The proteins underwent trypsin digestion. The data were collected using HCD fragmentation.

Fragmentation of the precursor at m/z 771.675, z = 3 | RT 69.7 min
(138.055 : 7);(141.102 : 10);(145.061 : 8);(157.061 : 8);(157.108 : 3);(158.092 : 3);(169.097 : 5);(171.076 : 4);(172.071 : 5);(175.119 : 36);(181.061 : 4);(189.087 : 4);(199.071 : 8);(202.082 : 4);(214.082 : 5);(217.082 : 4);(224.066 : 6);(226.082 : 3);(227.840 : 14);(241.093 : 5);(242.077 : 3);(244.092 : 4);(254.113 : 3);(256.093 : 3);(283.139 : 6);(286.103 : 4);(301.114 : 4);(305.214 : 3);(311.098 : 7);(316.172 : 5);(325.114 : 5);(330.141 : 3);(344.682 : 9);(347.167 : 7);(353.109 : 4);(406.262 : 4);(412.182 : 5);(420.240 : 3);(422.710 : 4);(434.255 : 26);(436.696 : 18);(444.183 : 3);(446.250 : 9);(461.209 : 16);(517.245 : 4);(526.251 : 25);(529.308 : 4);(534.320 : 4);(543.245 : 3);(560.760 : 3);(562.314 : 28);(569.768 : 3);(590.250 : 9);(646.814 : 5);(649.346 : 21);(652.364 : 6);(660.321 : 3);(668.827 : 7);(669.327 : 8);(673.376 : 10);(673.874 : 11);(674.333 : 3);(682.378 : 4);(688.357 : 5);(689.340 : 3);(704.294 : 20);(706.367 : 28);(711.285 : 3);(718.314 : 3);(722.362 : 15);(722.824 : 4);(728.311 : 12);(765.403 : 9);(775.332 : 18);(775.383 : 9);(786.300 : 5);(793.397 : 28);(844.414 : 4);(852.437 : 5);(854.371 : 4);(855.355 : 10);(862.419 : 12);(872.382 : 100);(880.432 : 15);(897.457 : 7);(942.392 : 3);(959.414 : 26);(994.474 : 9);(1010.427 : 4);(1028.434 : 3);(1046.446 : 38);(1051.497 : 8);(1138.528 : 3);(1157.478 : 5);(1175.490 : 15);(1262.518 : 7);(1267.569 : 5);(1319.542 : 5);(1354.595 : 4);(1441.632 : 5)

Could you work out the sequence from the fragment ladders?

The 3+ precursor ion, m/z 771.675, has neutral mass 2312.003 Da.

y ladder, read from the C-terminal end, beginning with water plus a proton (19.018):
y1 175.119: +156.101 = R
y3 347.167: +172.048 = a mass that would fit D + G
y4 461.209: +114.042 = N
y5 590.250: +129.041 = E
y6 704.294: +114.044 = N
y7 775.332: +71.038 = A
y8 872.382: +97.050 = P
y9 959.414: +87.032 = S
y10 1046.446: +87.032 = S
y11 1175.490: +129.044 = E
y12 1262.518: +87.028 = S
y13 1319.542: +57.024 = G
Difference between MH+ and the last y ion: 993.47 = an unread stretch

The b-ion series, read from the N-terminus, with a start of 1.007 (one proton):
b1 434.255: +433.248 = E with the terminal +304.21
b2 562.314: +128.059 = Q
b3 649.346: +87.032 = S
b4 706.367: +57.021 = G
b5 793.397: +87.030 = S
b6 880.432: +87.035 = S
b7 994.474: +114.042 = N
b8 1051.497: +57.023 = G
b9 1138.528: +87.031 = S
b10 1267.569: +129.041 = E
b11 1354.595: +87.026 = S
b12 1441.632: +87.037 = S

What the steps support is [TMTpro]-EQSGSSNGSESSPANEN[172.048]R; they leave the rest open.

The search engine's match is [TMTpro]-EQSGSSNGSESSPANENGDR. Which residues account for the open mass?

172.048: GD, 172.048 by calculation
Whole peptide: calculated 2312.007 Da, measured 2312.003.

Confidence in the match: 0.99
Peak assignments: internal PA-CO 141.102, internal SG 145.061, y1-H2O+ 157.108, y1-NH3+ 158.092, internal PA 169.097, internal NG 172.071, y1+ 175.119, internal SE-CO 189.087, internal SE-H2O 199.071, internal SN 202.082, internal SE 217.082, internal NE-H2O 226.082, internal NE 244.092, internal PAN 283.139, internal ENG 301.114, whole tag 305.214, y3-NH3+ 330.141, y3+ 347.167, a1+ 406.262, internal PANE 412.182, b1+ 434.255, y8++ 436.696, y4-NH3+ 444.183, y4+ 461.209, a2+ 534.320, b2+ 562.314, y5+ 590.250, b3+ 649.346, b4-H2O+ 688.357, b4-NH3+ 689.340, y6+ 704.294, b4+ 706.367, a5+ 765.403, y7+ 775.332, b5-H2O+ 775.383, b5+ 793.397, a6+ 852.437, y8-H2O+ 854.371, y8-NH3+ 855.355, b6-H2O+ 862.419, y8+ 872.382, b6+ 880.432, y9-NH3+ 942.392, y9+ 959.414, b7+ 994.474, y10-H2O+ 1028.434, y10+ 1046.446, b8+ 1051.497, b9+ 1138.528, y11-H2O+ 1157.478, y11+ 1175.490, y12+ 1262.518, b10+ 1267.569, y13+ 1319.542, b11+ 1354.595, b12+ 1441.632